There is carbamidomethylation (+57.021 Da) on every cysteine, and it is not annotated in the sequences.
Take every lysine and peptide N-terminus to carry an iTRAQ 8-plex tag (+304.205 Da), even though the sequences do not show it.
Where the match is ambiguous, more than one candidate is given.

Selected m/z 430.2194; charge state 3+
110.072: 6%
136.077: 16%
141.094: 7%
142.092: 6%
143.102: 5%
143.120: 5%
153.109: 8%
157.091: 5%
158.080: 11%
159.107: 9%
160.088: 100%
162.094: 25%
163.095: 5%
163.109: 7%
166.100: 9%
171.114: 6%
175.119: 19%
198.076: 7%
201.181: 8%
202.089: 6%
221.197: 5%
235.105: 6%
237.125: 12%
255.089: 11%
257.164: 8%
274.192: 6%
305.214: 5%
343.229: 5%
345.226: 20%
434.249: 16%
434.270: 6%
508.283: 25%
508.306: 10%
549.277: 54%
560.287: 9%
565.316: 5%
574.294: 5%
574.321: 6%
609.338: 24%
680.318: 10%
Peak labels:
| m/z | ion |
|---|---|
| 175.119 | y1 +R |
| 274.192 | y2 +V |
| 345.226 | y3 +A |
| 508.283 | y4 +Y |
| 609.338 | y5 +T |
| 434.249 | b1 +E |
| 549.277 | b2 +D |
| 680.318 | b3 +M |
| 257.164 | y2-NH3 |
| 136.077 | imm Y |
Top candidate: EDMTYAVR (high, 99%)
PTMs: only the fixed ones; Theoretical neutral mass: 1287.6436 Da; Precursor mass error: -5.6 ppm; Intensity explained: 38%; Bond coverage: 7 of 7; Organism: Mus musculus; Neutral mass: 1287.636 Da

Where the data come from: Species: Mus musculus. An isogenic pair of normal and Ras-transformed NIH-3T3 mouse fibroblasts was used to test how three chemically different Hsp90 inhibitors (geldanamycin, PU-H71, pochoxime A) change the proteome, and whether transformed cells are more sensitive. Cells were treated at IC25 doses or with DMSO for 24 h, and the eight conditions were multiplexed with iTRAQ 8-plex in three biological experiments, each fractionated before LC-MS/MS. Conditions of this sample: material: cultured fibroblast cells; time: 24 h treatment; medium: DMEM with 10% fetal bovine serum; mixed in run: normal NIH-3T3 and Ras-transformed NIH-3T3 cells treated with vehicle (DMSO), geldanamycin, PU-H71 or pochoxime A. Proteolysis was carried out with trypsin. The mass spectrometer used for acquisition was TripleTOF 5600.